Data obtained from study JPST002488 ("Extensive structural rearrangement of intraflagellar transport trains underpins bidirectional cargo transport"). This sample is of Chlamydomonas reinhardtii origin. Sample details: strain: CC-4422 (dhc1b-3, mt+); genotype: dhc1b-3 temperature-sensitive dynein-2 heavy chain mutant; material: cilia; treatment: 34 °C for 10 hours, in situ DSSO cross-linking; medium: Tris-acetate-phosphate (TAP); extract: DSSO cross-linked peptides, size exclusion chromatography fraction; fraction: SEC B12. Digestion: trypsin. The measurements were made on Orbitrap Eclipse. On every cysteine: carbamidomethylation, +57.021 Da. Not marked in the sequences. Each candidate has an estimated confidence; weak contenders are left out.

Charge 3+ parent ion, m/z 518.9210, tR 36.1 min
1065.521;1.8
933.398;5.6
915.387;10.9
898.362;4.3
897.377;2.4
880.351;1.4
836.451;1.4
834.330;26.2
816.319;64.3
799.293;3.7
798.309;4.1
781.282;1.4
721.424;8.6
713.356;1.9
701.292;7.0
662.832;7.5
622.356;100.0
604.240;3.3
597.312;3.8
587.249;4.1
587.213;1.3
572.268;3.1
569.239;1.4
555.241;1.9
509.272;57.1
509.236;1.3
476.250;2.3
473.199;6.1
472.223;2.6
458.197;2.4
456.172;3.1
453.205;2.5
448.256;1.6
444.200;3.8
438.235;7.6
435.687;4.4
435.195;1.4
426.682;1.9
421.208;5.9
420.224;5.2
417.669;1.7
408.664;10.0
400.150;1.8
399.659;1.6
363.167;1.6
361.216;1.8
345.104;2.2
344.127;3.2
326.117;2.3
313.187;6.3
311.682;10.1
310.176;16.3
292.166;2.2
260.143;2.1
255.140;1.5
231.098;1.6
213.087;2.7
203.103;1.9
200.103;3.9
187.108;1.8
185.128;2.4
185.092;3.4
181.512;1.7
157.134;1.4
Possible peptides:
- ETMKDNDVLAQYK (confidence 99%)
Elemental formula: C66H107N17O24S
Error: +1.0 ppm
Explained intensity: 87%
Backbone bonds with an ion: 10 of 12
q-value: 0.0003
Protein: Uncharacterized protein (CHLRE_03g146487v5, A8J2W2)
Residues: 439-451
Order not fixed by the main ion series: D5-N6, Y12-K13
Matched peaks:
157.134  int(LA-28)
185.128  int(LA)
200.103  int(AQ)
203.103  a2
213.087  b2-18
231.098  b2
255.140  y4^2
260.143  int(MK)
292.166  y2-18
310.176  y2
311.682  y5^2
313.187  int(LAQ)
344.127  b3-18
345.104  int(DND)
361.216  y6^2
363.167  int(AQY)
408.664  b7-18^2
417.669  b7^2
420.224  y3-18
421.208  y3-17
438.235  y3
458.197  b8-18^2
472.223  b4-18
473.199  int(KDND)
476.250  int(LAQY)
509.272  y4
587.249  b5-18
597.312  y10^2
622.356  y5
662.832  y11^2
701.292  b6-18
713.356  y12^2
721.424  y6
816.319  b7-18
834.330  b7
836.451  y7
915.387  b8-18
933.398  b8
1065.521  y9